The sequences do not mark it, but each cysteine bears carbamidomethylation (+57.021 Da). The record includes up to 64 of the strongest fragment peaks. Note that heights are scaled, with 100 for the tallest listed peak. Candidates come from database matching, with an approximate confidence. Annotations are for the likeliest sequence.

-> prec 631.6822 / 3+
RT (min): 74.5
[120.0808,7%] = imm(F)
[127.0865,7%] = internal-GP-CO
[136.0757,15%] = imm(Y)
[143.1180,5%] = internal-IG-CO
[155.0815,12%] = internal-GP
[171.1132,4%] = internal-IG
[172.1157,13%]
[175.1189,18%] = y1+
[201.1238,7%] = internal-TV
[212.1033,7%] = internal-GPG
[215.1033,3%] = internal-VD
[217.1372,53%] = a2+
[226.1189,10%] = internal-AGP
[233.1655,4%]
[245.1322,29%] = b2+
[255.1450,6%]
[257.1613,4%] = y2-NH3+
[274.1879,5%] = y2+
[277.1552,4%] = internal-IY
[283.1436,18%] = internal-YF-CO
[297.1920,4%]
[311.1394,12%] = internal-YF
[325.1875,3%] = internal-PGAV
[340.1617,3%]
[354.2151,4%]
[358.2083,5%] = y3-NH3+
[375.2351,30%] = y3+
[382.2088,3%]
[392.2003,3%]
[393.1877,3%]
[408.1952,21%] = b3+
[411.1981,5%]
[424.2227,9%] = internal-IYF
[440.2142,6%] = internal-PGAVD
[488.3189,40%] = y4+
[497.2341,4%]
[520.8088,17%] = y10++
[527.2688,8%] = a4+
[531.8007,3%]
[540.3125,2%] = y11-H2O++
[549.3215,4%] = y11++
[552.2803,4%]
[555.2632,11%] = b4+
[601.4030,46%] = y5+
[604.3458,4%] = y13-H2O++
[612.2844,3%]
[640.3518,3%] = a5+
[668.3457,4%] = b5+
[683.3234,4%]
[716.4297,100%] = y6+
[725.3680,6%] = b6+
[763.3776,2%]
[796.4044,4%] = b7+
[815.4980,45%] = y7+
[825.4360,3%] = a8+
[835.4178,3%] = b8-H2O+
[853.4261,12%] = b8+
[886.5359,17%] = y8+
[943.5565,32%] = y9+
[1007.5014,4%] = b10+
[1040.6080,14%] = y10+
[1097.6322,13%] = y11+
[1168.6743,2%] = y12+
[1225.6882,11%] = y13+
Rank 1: MIYFIGAGPGAVDLITVR
Probability correct: 0.99
Alternatives: none found
Modified residues: none
Chemical formula: C88H141N21O23S
Calculated monoisotopic mass: 1892.0230 Da
Precursor mass error: +0.9 ppm
Matched intensity: 91%
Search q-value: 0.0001
Observed mass: 1892.025 Da

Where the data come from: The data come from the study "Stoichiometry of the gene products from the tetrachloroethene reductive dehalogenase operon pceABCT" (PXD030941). The sample under study is from Dehalobacter restrictus. Digested with trypsin. The mass spectrometer used was Orbitrap Exploris 480, with HCD as the fragmentation method.